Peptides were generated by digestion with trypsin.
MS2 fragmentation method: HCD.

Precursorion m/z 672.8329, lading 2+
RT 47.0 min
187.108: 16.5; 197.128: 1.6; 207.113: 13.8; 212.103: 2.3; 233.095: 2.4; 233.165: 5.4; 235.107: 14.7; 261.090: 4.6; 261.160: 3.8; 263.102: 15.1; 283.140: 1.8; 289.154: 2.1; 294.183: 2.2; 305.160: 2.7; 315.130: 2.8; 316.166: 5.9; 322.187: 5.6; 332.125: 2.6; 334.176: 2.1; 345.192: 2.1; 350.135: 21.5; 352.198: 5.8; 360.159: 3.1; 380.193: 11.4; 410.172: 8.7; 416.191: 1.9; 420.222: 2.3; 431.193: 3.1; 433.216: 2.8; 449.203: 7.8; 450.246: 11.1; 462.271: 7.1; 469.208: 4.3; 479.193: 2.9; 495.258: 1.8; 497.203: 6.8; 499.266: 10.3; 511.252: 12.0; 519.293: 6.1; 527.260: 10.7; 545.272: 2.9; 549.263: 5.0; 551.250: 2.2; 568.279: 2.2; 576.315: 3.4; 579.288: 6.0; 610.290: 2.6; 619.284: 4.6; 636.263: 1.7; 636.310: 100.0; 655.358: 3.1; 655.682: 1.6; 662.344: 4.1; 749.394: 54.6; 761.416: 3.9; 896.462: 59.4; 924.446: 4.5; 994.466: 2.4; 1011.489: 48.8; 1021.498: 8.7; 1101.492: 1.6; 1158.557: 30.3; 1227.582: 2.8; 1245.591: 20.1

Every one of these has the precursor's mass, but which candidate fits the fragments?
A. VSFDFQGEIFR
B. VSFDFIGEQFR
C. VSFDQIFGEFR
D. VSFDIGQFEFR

B (VSFDFIGEQFR). Matching b and y ions: 9 for A, 12 for B, 8 for C and 8 for D.

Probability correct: 0.99
Peaks accounted for: y5+ at 636.31, y7+ at 896.46, y6+ at 749.39, y8+ at 1011.49, y9+ at 1158.56, int(SFD) at 350.14, y10+ at 1245.59, b2+ at 187.11, int(FD) at 263.10, int(SF) at 235.11, int(SF-CO) at 207.11, y3+ at 450.25, int(FDF) at 410.17, b4+ at 449.20, int(SFDF) at 497.20, y4+ at 579.29, b3-H2O+ at 316.17, y2+ at 322.19, int(FI-CO) at 233.17, y5-NH3+ at 619.28, int(FI) at 261.16, b4-H2O+ at 431.19, y10-H2O+ at 1227.58, int(GEQ) at 315.13, y3-NH3+ at 433.22, y2-NH3+ at 305.16, int(SFD-H2O) at 332.13, y8-NH3+ at 994.47, b3+ at 334.18